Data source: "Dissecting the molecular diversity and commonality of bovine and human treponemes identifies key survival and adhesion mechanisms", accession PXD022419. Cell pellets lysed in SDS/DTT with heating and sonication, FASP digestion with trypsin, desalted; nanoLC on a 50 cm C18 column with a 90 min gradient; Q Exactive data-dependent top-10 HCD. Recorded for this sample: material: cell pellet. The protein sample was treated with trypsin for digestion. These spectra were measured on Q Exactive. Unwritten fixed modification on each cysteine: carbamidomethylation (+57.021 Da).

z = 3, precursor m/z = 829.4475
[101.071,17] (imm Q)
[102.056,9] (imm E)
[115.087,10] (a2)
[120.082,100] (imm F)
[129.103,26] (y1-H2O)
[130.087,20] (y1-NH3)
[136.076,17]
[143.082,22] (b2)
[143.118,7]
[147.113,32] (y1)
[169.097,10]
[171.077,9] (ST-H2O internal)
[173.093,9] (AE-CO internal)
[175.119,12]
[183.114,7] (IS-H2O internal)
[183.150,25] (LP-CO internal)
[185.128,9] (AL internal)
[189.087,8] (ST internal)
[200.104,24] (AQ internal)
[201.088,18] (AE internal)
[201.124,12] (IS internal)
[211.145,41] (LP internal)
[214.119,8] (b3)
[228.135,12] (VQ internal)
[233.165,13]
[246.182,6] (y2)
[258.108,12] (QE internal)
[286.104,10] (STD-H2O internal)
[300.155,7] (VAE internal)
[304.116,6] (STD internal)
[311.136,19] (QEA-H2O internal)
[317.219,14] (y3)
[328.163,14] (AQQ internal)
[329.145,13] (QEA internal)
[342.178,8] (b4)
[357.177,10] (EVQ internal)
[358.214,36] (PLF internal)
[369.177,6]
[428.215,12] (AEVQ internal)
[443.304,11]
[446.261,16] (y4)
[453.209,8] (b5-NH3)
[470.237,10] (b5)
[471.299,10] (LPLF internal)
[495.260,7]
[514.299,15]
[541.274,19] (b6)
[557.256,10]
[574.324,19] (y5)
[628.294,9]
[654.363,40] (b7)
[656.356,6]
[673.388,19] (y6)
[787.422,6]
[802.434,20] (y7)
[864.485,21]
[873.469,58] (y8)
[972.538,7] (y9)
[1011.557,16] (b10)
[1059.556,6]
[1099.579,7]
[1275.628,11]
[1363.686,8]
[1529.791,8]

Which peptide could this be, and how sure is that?
AAAQQALPLFISTDSVAEVQEAVK
How sure: 99%
Close rivals: none found

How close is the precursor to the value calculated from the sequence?
Calculated m/z 829.4427 implies an error of +5.7 ppm.

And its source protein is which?
Uncharacterized protein (FUT82_10420, A0A0B7GTD6, Treponema phagedenis), residues 19 to 42.